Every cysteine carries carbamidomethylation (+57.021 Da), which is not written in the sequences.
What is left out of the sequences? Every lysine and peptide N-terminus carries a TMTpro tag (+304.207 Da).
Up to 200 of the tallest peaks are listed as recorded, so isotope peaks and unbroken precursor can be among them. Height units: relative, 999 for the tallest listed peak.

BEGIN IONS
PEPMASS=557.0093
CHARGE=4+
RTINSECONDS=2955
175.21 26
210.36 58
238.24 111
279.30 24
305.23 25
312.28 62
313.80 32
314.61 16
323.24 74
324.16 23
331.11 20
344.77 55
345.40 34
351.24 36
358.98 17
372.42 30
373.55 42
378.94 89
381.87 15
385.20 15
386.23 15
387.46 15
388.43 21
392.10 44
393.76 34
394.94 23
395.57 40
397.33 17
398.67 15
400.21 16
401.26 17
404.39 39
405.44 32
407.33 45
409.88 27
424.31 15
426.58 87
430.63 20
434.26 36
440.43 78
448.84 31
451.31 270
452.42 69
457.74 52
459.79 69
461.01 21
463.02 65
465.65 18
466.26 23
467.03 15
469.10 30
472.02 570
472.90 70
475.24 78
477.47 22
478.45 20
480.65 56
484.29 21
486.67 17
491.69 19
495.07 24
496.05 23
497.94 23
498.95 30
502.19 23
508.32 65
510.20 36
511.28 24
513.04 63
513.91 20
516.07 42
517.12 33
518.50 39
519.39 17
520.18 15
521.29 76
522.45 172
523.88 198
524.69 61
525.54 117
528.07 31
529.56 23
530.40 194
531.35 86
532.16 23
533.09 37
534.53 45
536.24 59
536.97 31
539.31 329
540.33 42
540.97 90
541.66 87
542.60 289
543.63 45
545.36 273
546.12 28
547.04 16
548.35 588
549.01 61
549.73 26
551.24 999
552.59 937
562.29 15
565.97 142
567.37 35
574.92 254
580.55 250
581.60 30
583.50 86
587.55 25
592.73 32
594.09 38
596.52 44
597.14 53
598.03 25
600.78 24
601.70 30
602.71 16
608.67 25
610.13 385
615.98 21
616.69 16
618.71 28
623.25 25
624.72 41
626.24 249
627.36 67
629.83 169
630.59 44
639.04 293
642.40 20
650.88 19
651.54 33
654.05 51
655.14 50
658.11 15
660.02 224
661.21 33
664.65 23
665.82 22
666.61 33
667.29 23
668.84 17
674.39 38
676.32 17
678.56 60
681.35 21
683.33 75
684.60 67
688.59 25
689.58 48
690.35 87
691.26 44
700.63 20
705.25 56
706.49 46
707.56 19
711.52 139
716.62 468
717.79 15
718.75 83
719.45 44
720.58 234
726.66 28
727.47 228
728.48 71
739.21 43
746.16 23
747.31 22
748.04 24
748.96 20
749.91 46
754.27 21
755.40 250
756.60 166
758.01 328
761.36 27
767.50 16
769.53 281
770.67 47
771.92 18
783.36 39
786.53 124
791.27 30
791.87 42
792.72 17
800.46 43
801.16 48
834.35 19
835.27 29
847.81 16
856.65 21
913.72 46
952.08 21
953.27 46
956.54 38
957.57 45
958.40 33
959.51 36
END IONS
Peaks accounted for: 175.21 (y1); 312.28 (y2); 539.31 (y7^2); 551.24 (b2); 552.59 (precursor-H2O^4); 565.97 (b7-H2O^2); 574.92 (b7^2); 626.24 (y4); 627.36 (y4 isotope); 629.83 (b8-H2O^2); 639.04 (b8^2); 711.52 (b9-H2O^2); 718.75 (y10^2); 720.58 (b9^2); 769.53 (y11^2); 786.53 (y5)
What it could be:
1. VFHTEDDQYCWQHR	99%
Modified residues: only the fixed ones
Chemical formula: C92[13C]7H138N26[15N]2O29S
Error: +0.0 ppm
Intensity explained: 28%
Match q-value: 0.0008
Source protein: Zinc finger CCCH domain-containing protein 7A (ZC3H7A, Q8IWR0)
Position in protein: 885-898
Species: Homo sapiens
Observed mass: 2224.008 Da
Residues the ladder does not order: V1-F2, E5-D7, W11-Q12

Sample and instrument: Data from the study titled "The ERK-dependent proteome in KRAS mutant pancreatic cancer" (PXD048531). organism=Homo sapiens. Sample details: material: cultured cells; health: pancreatic ductal adenocarcinoma (KRAS mutant); extract: total peptides (global proteome); multiplexed conditions: SCH772984 1 uM vs vehicle (DMSO), 1 h and 24 h; fraction: 15. The proteins had been digested by trypsin. The peptide ions were fragmented by CID; the mass spectrometer was Orbitrap Fusion Lumos. Expect fragment mass errors of up to 0.5 m/z.